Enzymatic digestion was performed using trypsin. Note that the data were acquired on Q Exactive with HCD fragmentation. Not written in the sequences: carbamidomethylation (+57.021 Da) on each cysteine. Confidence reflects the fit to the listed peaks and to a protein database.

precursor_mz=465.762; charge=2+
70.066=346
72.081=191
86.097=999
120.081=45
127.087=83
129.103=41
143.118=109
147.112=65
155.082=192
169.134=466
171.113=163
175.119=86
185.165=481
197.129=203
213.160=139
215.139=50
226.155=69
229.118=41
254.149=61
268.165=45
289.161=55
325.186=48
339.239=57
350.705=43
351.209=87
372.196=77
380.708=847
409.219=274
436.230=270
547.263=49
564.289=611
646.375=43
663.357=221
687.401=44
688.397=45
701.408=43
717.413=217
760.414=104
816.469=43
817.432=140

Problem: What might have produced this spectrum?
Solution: LGPVQFNR
Estimated confidence: 99%

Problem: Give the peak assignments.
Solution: P immonium (70.066); V immonium (72.081); L/I immonium (86.097); F immonium (120.081); int. GP-CO (127.087); a(2) (143.118); int. GP (155.082); int. PV-CO (169.134); b(2) (171.113); y(1) (175.119); int. PV (197.129); int. GPV (254.149); b(3) (268.165); y(2) (289.161); int. PVQ (325.186); y(6)-NH3²⁺ (372.196); y(6)²⁺ (380.708); y(7)²⁺ (409.219); y(3) (436.230); y(4)-NH3 (547.263); y(4) (564.289); y(5) (663.357); y(6) (760.414); y(7) (817.432)

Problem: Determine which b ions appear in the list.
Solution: b2 and b3.

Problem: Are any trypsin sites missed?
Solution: No missed cleavages.

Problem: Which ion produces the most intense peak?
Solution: m/z 86.097 is labelled L/I immonium, which refers to the immonium ion of leucine or isoleucine.

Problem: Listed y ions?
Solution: y1, y2, y3, y4, y5, y6 and y7.